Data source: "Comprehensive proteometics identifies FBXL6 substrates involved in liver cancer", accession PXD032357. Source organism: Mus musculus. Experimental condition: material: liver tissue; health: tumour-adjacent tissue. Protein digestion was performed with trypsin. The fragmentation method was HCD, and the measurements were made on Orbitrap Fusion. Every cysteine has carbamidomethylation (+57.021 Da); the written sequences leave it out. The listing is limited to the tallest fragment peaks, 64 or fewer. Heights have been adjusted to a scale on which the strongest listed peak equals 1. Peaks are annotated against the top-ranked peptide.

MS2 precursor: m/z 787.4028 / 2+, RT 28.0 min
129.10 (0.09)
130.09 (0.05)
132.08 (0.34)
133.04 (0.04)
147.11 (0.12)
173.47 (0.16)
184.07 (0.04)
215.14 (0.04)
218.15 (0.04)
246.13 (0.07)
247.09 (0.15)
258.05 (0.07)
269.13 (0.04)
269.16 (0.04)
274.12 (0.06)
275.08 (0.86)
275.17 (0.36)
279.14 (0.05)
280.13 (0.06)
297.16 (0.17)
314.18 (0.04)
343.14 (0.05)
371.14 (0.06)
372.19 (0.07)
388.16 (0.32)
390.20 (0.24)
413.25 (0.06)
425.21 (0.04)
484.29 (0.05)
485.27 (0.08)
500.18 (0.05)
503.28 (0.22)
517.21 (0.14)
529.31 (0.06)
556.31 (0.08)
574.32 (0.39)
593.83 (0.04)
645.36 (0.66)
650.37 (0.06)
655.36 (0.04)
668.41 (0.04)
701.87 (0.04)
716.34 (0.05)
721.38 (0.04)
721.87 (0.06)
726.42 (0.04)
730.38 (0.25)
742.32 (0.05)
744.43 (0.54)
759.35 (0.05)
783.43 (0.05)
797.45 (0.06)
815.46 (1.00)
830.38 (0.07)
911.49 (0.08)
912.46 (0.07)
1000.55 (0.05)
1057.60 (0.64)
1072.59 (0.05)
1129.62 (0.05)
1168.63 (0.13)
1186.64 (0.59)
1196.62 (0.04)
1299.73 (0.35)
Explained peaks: [(129.10, "y1-H2O"), (130.09, "y1-NH3"), (133.04, "Imm-C(cam)"), (147.11, "y1"), (218.15, "y2"), (246.13, "CL-CO internal"), (247.09, "a2"), (258.05, "b2-NH3"), (274.12, "CL internal"), (275.08, "b2"), (275.17, "y3"), (314.18, "K[GG]A internal"), (371.14, "b3-NH3"), (372.19, "y4-H2O"), (388.16, "b3"), (390.20, "y4"), (413.25, "K[GG]AV internal"), (484.29, "K[GG]AVA internal"), (485.27, "y5-H2O"), (500.18, "b4-NH3"), (503.28, "y5"), (517.21, "b4"), (529.31, "y10++"), (556.31, "y6-H2O"), (574.32, "y6"), (593.83, "y11++"), (645.36, "y7"), (650.37, "y12++"), (721.38, "y13-H2O++"), (721.87, "y13-NH3++"), (726.42, "y8-H2O"), (730.38, "y13++"), (742.32, "b5-NH3"), (744.43, "y8"), (759.35, "b5"), (797.45, "y9-H2O"), (815.46, "y9"), (830.38, "b6"), (1057.60, "y10"), (1168.63, "y11-H2O"), (1186.64, "y11"), (1299.73, "y12")]
Peptide call: NCLEK[GG]AVAALDGAK
Confidence in the match: confident
Alternative assignments: none in contention
Calculated monoisotopic mass: 1572.7930 Da
Precursor error: -1.2 ppm
Explained intensity: 84%
Cleavages seen: 13 of 13
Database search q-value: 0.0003
Stretches of unproven order: none